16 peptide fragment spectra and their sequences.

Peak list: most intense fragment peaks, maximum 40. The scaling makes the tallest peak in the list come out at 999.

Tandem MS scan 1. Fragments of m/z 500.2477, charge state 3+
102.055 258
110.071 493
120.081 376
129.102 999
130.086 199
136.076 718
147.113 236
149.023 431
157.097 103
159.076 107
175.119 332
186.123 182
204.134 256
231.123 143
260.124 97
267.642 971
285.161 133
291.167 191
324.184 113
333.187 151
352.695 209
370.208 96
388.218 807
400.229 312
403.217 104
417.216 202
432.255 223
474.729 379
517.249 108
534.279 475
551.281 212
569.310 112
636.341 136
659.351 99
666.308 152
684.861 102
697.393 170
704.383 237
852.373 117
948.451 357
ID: EEPRGPEGSRAASR, 0.90
Chemical formula: C59H99N23O23
Share of listed intensity explained: 16%
Fragment ions: 102.055 is a1, 175.119 is y1, 324.184 is y6²⁺, 333.187 is y3, 352.695 is y7²⁺, 417.216 is y8²⁺, 666.308 is b6, 704.383 is y7, 852.373 is b8

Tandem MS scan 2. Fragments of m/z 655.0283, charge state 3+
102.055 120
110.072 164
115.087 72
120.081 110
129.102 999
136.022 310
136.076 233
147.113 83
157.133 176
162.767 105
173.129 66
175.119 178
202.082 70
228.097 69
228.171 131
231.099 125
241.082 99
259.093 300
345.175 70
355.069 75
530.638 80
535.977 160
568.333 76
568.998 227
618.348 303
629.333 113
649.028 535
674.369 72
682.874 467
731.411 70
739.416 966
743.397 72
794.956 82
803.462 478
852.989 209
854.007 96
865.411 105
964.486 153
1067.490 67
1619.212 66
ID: EEVKLETHIRVPASAAGR, 0.90
Chemical formula: C84H143N27O27
Share of listed intensity explained: 55%
Fragment ions: 102.055 is a1, 110.072 is immonium H, 175.119 is y1, 228.171 is VK internal, 231.099 is a2, 241.082 is b2-H2O, 259.093 is b2, 535.977 is y15³⁺, 568.998 is y16³⁺, 629.333 is y7, 649.028 is precursor-H2O³⁺, 682.874 is y13²⁺, 739.416 is y14²⁺, 794.956 is y15-NH3²⁺, 803.462 is y15²⁺, 852.989 is y16²⁺

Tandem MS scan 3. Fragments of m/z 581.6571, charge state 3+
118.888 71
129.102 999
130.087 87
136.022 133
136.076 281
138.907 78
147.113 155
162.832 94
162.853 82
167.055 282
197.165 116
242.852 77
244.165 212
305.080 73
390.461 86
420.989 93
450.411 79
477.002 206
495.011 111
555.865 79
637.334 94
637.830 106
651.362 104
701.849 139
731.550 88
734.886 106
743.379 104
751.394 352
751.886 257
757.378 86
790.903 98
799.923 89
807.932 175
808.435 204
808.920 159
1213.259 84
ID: KIVEKHFRDVESQK, 0.90
Chemical formula: C77H127N23O23
Share of listed intensity explained: 43%
Fragment ions: 129.102 is y1-H2O, 130.087 is y1-NH3, 147.113 is y1, 637.334 is y10²⁺, 637.830 is y10²⁺ M+1, 701.849 is y11²⁺, 734.886 is b12²⁺, 751.394 is y12²⁺, 807.932 is y13²⁺, 808.435 is y13²⁺ M+1

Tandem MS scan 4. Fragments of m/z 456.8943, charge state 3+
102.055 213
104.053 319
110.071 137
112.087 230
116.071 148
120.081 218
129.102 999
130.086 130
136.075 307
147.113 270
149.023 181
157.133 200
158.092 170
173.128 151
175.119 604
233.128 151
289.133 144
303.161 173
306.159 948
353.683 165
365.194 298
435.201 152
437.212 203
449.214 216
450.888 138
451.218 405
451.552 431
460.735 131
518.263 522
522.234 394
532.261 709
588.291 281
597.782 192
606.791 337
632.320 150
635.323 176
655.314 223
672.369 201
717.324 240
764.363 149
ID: RYERELSEMR, 0.99
Chemical formula: C56H93N19O19S
Share of listed intensity explained: 62%
Fragment ions: 102.055 is immonium E, 104.053 is immonium M, 112.087 is immonium R-NH3, 136.075 is immonium Y, 158.092 is y1-NH3, 175.119 is y1, 289.133 is y2-NH3, 303.161 is b4²⁺, 306.159 is y2, 435.201 is y3, 449.214 is b3, 450.888 is precursor-H2O³⁺, 451.218 is precursor-NH3³⁺, 451.552 is precursor-NH3³⁺ M+1, 460.735 is y7²⁺, 522.234 is y4, 532.261 is b8²⁺, 588.291 is b4-NH3, 597.782 is b9²⁺, 606.791 is y9²⁺, 635.323 is y5, 717.324 is b5-NH3, 764.363 is y6

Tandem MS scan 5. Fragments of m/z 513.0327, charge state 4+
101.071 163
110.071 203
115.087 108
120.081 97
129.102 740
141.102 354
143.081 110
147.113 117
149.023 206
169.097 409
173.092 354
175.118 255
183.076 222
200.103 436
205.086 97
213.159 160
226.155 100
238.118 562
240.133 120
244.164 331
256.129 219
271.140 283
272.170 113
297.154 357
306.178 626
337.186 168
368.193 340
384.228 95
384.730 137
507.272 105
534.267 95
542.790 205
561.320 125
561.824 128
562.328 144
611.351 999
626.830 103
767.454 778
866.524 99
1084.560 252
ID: AKDQTKAQAAAPASVPAQAPK, 0.90
Chemical formula: C88H149N27O29
Share of listed intensity explained: 53%
Fragment ions: 101.071 is immonium Q, 129.102 is y1-H2O, 147.113 is y1, 226.155 is y2-H2O, 238.118 is PAS-H2O internal, 240.133 is AAP internal, 244.164 is y2, 256.129 is PAS internal, 271.140 is AQA internal, 297.154 is b3-H2O, 306.178 is y6²⁺, 368.193 is PAQA internal, 507.272 is b10²⁺, 542.790 is b11²⁺, 611.351 is y6, 626.830 is b13²⁺, 1084.560 is b11

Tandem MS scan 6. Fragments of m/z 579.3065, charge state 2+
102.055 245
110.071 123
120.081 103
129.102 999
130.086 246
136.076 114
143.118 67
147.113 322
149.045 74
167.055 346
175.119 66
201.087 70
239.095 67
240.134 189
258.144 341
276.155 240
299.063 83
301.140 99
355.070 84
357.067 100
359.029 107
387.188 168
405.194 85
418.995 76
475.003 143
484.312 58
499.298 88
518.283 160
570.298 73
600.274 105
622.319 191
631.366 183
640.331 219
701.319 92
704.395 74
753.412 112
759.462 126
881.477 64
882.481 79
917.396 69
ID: [Gln->pyro-Glu]-QSAEKLIEEK, 0.99
Chemical formula: C50H84N12O19
Share of listed intensity explained: 60%
Fragment ions: 102.055 is immonium E, 129.102 is y1-H2O, 130.086 is y1-NH3, 147.113 is y1, 258.144 is y2-H2O, 276.155 is y2, 387.188 is y3-H2O, 405.194 is y3, 484.312 is EKLI internal, 518.283 is y4, 570.298 is precursor-H2O²⁺, 622.319 is b6-H2O, 631.366 is y5, 640.331 is b6, 753.412 is b7, 759.462 is y6

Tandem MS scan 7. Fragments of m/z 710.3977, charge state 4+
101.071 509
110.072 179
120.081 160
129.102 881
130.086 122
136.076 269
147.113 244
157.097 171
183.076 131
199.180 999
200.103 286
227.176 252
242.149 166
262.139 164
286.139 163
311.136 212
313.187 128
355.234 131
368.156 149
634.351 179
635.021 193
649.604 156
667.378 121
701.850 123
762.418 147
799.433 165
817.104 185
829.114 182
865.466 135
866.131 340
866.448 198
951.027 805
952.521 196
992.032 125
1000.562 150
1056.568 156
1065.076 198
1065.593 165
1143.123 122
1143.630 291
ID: LLQAQGVEVPSKDSLPKKRPIYEDK, 0.90
Chemical formula: C127H212N34O39
Share of listed intensity explained: 70%
Fragment ions: 101.071 is immonium Q, 129.102 is y1-H2O, 130.086 is y1-NH3, 136.076 is immonium Y, 147.113 is y1, 157.097 is GV internal, 199.180 is a2, 200.103 is QA internal, 227.176 is b2, 242.149 is LQ internal, 262.139 is y2, 286.139 is GVE internal, 313.187 is LQA internal, 355.234 is b3, 634.351 is y16³⁺, 667.378 is y17³⁺, 762.418 is y20³⁺, 951.027 is y16²⁺, 992.032 is y17-NH3²⁺, 1000.562 is y17²⁺, 1056.568 is y18-NH3²⁺, 1065.076 is y18²⁺, 1143.123 is y20²⁺, 1143.630 is y20²⁺ M+1

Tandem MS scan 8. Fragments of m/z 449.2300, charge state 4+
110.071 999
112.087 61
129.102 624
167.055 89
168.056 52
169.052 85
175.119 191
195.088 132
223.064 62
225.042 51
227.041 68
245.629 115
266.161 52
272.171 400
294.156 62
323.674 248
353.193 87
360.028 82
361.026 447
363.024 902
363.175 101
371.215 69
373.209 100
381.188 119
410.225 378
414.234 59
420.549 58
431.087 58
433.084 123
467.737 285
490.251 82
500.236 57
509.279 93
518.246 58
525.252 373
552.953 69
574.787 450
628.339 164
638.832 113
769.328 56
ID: HGVSHKVDDSSGSIGRR, 0.99
Chemical formula: C72H120N28O26
Share of listed intensity explained: 53%
Fragment ions: 110.071 is immonium H, 112.087 is immonium R-NH3, 175.119 is y1, 195.088 is b2, 266.161 is a3, 294.156 is b3, 323.674 is b6²⁺, 353.193 is a4, 363.175 is b4-H2O, 371.215 is y3-NH3, 373.209 is b7²⁺, 381.188 is b4, 410.225 is y8²⁺, 467.737 is y9²⁺, 490.251 is a5, 500.236 is b5-H2O, 518.246 is b5, 525.252 is y10²⁺, 552.953 is y16³⁺, 574.787 is y11²⁺, 638.832 is y12²⁺

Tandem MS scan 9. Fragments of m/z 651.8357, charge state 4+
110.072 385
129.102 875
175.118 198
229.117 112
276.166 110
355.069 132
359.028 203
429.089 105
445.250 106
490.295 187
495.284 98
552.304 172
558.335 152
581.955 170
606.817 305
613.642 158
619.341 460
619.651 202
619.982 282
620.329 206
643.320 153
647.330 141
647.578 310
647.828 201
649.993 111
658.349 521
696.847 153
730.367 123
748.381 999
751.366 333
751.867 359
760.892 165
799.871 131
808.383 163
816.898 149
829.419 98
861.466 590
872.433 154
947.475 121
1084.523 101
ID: RVSSLDTSTHKSSDNKLEETLTR, 0.99
Chemical formula: C106H182N34O42
Share of listed intensity explained: 76%
Fragment ions: 110.072 is immonium H, 175.118 is y1, 229.117 is LD internal, 276.166 is y2, 490.295 is y4, 495.284 is y8²⁺, 552.304 is y9²⁺, 581.955 is b16³⁺, 606.817 is b11²⁺, 619.341 is y5, 619.651 is b17³⁺, 619.982 is b17³⁺ M+1, 647.330 is precursor-H2O⁴⁺, 647.578 is precursor-NH3⁴⁺, 647.828 is precursor-NH3⁴⁺ M+1, 658.349 is b6, 696.847 is y12²⁺, 730.367 is y6-H2O, 748.381 is y6, 751.366 is b14²⁺, 751.867 is b14²⁺ M+1, 760.892 is y13²⁺, 799.871 is b15-NH3²⁺, 808.383 is b15²⁺, 829.419 is y14²⁺, 861.466 is y7, 872.433 is b16²⁺, 947.475 is b9, 1084.523 is b10

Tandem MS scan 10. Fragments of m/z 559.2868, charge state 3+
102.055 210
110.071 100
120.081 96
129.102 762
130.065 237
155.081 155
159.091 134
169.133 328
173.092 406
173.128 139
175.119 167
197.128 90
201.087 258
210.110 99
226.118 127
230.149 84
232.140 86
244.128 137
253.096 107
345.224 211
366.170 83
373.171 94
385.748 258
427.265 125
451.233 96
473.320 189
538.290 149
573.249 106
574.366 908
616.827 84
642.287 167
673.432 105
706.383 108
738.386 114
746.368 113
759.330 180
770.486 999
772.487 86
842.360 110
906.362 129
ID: AEDKEWM[Oxidation]PVTKLGR, 0.99
Chemical formula: C73H118N20O23S
Share of listed intensity explained: 66%
Fragment ions: 102.055 is immonium E, 159.091 is immonium W, 169.133 is PV-CO internal, 173.092 is a2, 175.119 is y1, 197.128 is PV internal, 201.087 is b2, 230.149 is TK internal, 232.140 is y2, 244.128 is DK internal, 345.224 is y3, 373.171 is EDK internal, 385.748 is y7²⁺, 473.320 is y4, 573.249 is b5, 574.366 is y5, 616.827 is y10²⁺, 673.432 is y6, 706.383 is y12-CH4SO²⁺, 738.386 is y12²⁺, 759.330 is b6, 770.486 is y7, 906.362 is b7

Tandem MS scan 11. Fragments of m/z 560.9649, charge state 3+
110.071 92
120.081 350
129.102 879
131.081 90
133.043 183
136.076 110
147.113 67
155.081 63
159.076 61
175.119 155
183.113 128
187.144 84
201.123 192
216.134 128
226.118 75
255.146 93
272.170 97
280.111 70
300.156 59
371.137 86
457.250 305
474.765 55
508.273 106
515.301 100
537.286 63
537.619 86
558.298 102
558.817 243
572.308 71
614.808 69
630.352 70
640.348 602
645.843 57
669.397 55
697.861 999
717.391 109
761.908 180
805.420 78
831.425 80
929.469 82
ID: ASKDYSGFRGNIIPR, 0.99
Chemical formula: C74H117N23O22
Share of listed intensity explained: 55%
Fragment ions: 120.081 is immonium F, 131.081 is a2, 136.076 is immonium Y, 159.076 is b2, 175.119 is y1, 216.134 is SK internal, 255.146 is y2-NH3, 272.170 is y2, 508.273 is y13³⁺, 515.301 is y9²⁺, 537.286 is y14³⁺, 537.619 is y14³⁺ M+1, 558.817 is y10²⁺, 640.348 is y11²⁺, 669.397 is y6, 697.861 is y12²⁺, 761.908 is y13²⁺, 805.420 is y14²⁺

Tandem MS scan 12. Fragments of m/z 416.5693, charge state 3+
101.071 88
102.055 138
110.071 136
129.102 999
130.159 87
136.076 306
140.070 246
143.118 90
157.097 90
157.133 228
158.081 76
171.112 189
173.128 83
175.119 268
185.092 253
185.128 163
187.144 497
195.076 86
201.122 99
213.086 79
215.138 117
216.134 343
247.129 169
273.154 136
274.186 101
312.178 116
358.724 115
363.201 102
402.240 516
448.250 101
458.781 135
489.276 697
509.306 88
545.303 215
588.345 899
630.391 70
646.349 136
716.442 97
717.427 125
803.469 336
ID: ETTISKVSQVR, 0.99
Chemical formula: C52H94N16O19
Share of listed intensity explained: 40%
Fragment ions: 101.071 is immonium Q, 102.055 is a1, 175.119 is y1, 213.086 is b2-H2O, 274.186 is y2, 358.724 is y6²⁺, 402.240 is y3, 458.781 is y8²⁺, 489.276 is y4, 509.306 is y9²⁺, 588.345 is y5, 716.442 is y6, 803.469 is y7

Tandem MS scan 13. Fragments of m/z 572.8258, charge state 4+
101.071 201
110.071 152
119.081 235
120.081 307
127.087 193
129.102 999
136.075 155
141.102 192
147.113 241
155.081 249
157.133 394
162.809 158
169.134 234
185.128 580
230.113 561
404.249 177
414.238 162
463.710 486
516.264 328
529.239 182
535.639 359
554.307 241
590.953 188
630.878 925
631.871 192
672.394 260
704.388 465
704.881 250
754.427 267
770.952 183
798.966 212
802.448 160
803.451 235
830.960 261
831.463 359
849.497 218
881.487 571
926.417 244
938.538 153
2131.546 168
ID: LATQLTGPVM[Oxidation]PVRNVYKKEK, 0.90
Chemical formula: C102H174N28O29S
Share of listed intensity explained: 53%
Fragment ions: 101.071 is immonium Q, 129.102 is y1-H2O, 136.075 is immonium Y, 147.113 is y1, 157.133 is a2, 185.128 is b2, 404.249 is y3, 414.238 is b4, 554.307 is y14³⁺, 630.878 is y10²⁺, 672.394 is y11-CH4SO²⁺, 704.388 is y11²⁺, 798.966 is y14-CH4SO²⁺, 802.448 is y13²⁺, 830.960 is y14²⁺, 831.463 is y14²⁺ M+1, 881.487 is y15²⁺

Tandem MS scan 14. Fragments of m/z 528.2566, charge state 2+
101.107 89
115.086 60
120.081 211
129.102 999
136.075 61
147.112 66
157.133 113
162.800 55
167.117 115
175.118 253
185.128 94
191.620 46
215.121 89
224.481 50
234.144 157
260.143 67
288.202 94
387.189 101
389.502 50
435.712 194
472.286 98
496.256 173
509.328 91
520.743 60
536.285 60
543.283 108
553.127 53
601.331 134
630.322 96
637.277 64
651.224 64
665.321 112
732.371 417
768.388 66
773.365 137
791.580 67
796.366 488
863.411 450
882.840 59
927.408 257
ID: KMMEIM[Oxidation]TR, 0.99
Chemical formula: C42H78N12O13S3
Share of listed intensity explained: 43%
Fragment ions: 101.107 is a1, 175.118 is y1, 260.143 is b2, 472.286 is y4-CH4SO, 496.256 is precursor-CH4SO²⁺, 536.285 is y4, 601.331 is y5-CH4SO, 665.321 is y5, 732.371 is y6-CH4SO, 796.366 is y6, 863.411 is y7-CH4SO, 927.408 is y7

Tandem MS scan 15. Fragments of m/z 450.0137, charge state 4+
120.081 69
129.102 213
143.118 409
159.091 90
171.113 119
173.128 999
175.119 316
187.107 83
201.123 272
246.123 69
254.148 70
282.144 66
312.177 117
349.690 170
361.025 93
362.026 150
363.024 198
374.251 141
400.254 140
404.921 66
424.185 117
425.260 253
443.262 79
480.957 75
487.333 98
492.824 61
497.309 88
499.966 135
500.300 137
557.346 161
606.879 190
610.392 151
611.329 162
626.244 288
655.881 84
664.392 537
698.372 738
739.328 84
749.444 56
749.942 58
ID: EGLGLDVERVNKIAKR, 0.99
Chemical formula: C77H137N25O24
Share of listed intensity explained: 31%
Fragment ions: 175.119 is y1, 282.144 is b3-H2O, 374.251 is y3, 404.921 is y10³⁺, 443.262 is y11³⁺, 480.957 is y12³⁺, 487.333 is y4, 492.824 is y8²⁺, 499.966 is y13³⁺, 500.300 is y13³⁺ M+1, 557.346 is y9²⁺, 606.879 is y10²⁺, 655.881 is y11-NH3²⁺, 664.392 is y11²⁺, 749.444 is y13²⁺, 749.942 is y13²⁺ M+1

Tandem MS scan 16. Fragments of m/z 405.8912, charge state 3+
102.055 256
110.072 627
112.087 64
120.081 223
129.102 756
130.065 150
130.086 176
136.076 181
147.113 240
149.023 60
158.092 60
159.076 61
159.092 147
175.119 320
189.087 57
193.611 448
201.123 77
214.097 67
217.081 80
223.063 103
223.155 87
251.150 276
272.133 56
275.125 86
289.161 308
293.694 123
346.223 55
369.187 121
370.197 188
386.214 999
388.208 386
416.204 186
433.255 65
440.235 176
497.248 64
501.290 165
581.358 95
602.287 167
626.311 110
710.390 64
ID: IHHLLSEPGGR, 0.99
Chemical formula: C53H86N18O15
Share of listed intensity explained: 62%
Fragment ions: 102.055 is immonium E, 110.072 is immonium H, 112.087 is immonium R-NH3, 158.092 is y1-NH3, 175.119 is y1, 189.087 is SE-CO internal, 193.611 is y4²⁺, 201.123 is LS internal, 217.081 is SE internal, 223.155 is a2, 251.150 is b2, 272.133 is y3-NH3, 275.125 is HH internal, 289.161 is y3, 369.187 is y4-NH3, 370.197 is b3-H2O, 386.214 is y4, 388.208 is b3, 497.248 is y5-H2O, 501.290 is b4, 602.287 is y6

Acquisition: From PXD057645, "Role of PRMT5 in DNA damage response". The sample was taken from Homo sapiens. The study examines PRMT5, a symmetric arginine dimethyltransferase, and its interacting nuclear and mitochondrial proteins in human cells, and evaluates arginine methylation of these partners. The proteins were cleaved with trypsin. Fragment spectra were generated by HCD and measured on Orbitrap Exploris 240.